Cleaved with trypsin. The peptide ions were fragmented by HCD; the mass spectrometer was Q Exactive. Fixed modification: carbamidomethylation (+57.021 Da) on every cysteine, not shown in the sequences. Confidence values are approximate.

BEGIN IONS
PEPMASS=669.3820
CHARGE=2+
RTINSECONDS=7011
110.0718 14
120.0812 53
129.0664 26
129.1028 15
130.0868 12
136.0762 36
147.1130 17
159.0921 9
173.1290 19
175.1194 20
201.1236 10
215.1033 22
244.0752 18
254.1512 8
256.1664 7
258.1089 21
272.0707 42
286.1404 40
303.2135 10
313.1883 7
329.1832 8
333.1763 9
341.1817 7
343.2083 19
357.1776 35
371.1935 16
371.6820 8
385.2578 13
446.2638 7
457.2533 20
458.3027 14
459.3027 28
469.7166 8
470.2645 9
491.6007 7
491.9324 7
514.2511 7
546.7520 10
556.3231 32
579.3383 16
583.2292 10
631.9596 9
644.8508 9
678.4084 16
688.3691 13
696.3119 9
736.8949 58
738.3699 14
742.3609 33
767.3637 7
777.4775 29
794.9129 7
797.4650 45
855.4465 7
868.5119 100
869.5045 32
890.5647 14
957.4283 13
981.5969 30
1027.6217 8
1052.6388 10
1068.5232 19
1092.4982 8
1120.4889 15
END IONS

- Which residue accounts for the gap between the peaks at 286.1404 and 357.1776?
  The gap amounts to 71.0372; the matching residue is alanine (A) at residue mass 71.0371.

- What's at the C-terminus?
  R = arginine.

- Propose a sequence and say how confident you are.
  VDAAIAQIVNPAR (very high)

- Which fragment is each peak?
  175.12 [y1], 215.10 [b2], 256.17 [AAI internal], 258.11 [DAA internal], 286.14 [b3], 313.19 [IAQ internal], 329.18 [a4], 343.21 [y3], 357.18 [b4], 371.19 [DAAI internal], 457.25 [y4], 470.26 [b5], 556.32 [y5], 797.47 [y7], 868.51 [y8], 981.60 [y9]

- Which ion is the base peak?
  m/z 868.5119 is labelled y8, which refers to the last 8 residues (AQIVNPAR), charge 1+.

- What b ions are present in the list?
  b2, b3, b4 and b5.

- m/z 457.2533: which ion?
  The peak at m/z 457.2533 is y4: the last 4 residues (NPAR), charge 1+.